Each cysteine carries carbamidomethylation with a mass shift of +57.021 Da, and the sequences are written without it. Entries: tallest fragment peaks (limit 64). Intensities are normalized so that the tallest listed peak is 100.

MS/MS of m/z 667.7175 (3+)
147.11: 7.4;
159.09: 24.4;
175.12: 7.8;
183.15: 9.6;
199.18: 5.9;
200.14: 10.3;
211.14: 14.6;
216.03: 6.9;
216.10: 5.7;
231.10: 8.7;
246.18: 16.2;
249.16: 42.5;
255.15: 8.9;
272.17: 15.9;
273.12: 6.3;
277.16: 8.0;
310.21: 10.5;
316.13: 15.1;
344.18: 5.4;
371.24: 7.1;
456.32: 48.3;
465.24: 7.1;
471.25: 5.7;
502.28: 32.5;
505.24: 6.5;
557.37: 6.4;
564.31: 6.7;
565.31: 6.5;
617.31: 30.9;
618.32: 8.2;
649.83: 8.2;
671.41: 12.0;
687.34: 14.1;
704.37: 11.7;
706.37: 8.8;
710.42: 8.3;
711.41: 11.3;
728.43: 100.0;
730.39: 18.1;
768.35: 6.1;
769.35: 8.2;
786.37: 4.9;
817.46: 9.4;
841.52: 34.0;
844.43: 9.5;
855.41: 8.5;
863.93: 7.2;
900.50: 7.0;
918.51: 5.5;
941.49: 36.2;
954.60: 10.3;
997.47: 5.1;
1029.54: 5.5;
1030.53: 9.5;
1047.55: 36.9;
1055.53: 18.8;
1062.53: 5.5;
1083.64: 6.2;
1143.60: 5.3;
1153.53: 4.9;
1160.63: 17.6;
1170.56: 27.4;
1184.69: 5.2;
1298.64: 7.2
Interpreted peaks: 147.11 y1 +K, 246.18 y2 +V, 456.32 y4 +PI, 557.37 y5 +T, 671.41 y6 +N, 728.43 y7 +G, 841.52 y8 +I, 954.60 y9 +L, 1083.64 y10 +E, 1184.69 y11 +T, 200.14 b2 +AK, 704.37 b6, 817.46 b7 +I, 918.51 b8 +T, 1047.55 b9 +E, 1160.63 b10 +L, 710.42 y7-H2O, 711.41 y7-NH3, 687.34 b6-NH3, 344.18 b6-NH3(2+), 900.50 b8-H2O, 1029.54 b9-H2O, 1030.53 b9-NH3, 1143.60 b10-NH3, 183.15 internal PI-CO, 211.14 internal PI, 231.10 internal TE, 273.12 internal GNT, 310.21 internal PIV, 505.24 internal IYNN
Proposed peptide: AKIYNNITELIGNTPIVK
Confidence in the match: 99%
Modifications: none
Formula: C91H153N23O27
Theoretical neutral mass: 2000.1306 Da
Precursor error: +0.0 ppm
Intensity explained: 52%
Bonds covered: 12 of 17
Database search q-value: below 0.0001
Protein's organism: Streptococcus mutans
Residues the ladder does not order: A1-K2, I3-N6, P15-I16
Probably mixed in: LYWELKDNPNLDMVPR, 3+, precursor 668.34. Ions: 175.12 y1, 272.17 y2, 277.16 b2, 371.24 y3, 502.28 y4, 617.31 y5, 730.39 y6, 844.43 y7, 941.49 y8, 1055.53 y9, 1062.53 b8, 1170.56 y10, 1298.64 y11

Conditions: Material from Streptococcus mutans serotype C was analysed. The sample: material: cytoplasmic membrane; medium: Terleckyj defined medium; genotype: wild type. Digested with trypsin. The data come from Q Exactive HF.